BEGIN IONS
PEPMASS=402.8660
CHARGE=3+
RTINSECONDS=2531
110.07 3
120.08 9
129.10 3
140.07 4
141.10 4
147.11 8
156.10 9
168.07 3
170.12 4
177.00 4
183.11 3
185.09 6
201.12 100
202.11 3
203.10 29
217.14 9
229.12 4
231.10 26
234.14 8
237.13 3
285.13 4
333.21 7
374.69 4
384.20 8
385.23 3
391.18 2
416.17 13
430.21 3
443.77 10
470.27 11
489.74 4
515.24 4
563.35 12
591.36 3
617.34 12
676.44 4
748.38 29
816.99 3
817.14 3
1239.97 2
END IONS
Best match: N[Deamidated]ITEMFHVSK (very strong, 99%)
Mass error: +0.9 ppm | Cleavages seen: 7 of 9 | Protein match: Taste receptor type 2 member 8 (TAS2R8, Q9NYW2) | Location: 167-176 | Residues the ladder does not order: N1-I2, T3-E4
Matched peaks:
Imm-H 110.07
Imm-F 120.08
y1-H2O 129.10
y1 147.11
a2 201.12
internal TE-CO 203.10
b2 229.12
internal TE 231.10
y2 234.14
internal HV 237.13
internal FH 285.13
y3 333.21
y6++ 374.69
internal FHV 384.20
internal MFH 416.17
y7-H2O++ 430.21
y4 470.27
y8++ 489.74
internal MFHV 515.24
y5 617.34
y6 748.38

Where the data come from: Organism(s): Homo sapiens. Digested with trypsin. MS2 fragmentation method: HCD.